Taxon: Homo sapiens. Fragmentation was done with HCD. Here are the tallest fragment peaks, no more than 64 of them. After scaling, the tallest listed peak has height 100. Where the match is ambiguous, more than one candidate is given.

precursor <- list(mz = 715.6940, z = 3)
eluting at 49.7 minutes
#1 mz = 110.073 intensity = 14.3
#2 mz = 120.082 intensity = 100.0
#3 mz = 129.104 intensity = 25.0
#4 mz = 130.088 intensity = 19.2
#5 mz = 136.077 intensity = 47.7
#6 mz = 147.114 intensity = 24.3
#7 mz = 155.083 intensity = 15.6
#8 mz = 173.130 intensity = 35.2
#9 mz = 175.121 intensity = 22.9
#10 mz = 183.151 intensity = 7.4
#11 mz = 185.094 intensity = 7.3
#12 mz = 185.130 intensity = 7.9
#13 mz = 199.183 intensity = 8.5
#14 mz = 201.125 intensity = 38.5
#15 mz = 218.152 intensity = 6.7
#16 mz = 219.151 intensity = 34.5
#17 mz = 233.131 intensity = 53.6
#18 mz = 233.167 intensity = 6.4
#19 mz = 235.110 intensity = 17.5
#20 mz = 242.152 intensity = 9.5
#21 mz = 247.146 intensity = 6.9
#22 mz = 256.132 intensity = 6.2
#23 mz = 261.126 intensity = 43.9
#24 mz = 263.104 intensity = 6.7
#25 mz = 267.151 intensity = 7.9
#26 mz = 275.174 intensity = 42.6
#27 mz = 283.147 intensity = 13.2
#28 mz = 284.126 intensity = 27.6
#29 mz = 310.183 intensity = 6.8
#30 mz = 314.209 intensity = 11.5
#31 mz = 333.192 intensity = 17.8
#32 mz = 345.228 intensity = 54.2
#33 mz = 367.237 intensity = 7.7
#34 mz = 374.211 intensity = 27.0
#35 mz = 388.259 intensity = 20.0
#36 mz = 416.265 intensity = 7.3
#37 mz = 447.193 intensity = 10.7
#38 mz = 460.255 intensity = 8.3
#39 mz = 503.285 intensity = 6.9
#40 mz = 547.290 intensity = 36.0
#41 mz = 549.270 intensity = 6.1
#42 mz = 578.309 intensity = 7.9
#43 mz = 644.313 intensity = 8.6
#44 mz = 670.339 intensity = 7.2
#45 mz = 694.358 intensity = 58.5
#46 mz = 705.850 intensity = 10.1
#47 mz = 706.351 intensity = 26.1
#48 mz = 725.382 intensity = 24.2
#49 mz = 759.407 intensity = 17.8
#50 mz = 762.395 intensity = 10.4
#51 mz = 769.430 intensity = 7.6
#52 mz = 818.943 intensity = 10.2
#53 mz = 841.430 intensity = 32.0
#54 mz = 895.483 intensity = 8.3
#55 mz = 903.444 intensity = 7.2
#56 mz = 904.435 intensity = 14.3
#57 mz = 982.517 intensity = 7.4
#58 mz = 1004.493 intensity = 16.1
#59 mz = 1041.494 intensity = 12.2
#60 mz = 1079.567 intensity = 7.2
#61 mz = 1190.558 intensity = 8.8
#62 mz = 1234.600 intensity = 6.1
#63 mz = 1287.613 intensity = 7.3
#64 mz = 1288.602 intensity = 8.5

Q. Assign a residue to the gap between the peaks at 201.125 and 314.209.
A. The separation is 113.084, consistent with leucine or isoleucine (L/I) at residue mass 113.084.

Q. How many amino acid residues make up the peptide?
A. Length: 20 residues.

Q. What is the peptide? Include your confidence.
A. {"SLLAATTEAPGEYFFSDGIR": 0.99}

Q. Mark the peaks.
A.
120.082,F immonium
136.077,Y immonium
155.083,PG internal
173.130,a2
175.121,y1
185.130,LA internal
201.125,b2
235.110,FS internal
284.126,PGE internal
314.209,b3
345.228,y3
367.237,b4-H2O
447.193,PGEY internal
460.255,y4
547.290,y5
644.313,y11²⁺
694.358,y6
841.430,y7
1004.493,y8
1190.558,y10
1287.613,y11

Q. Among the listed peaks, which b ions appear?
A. b2 and b3.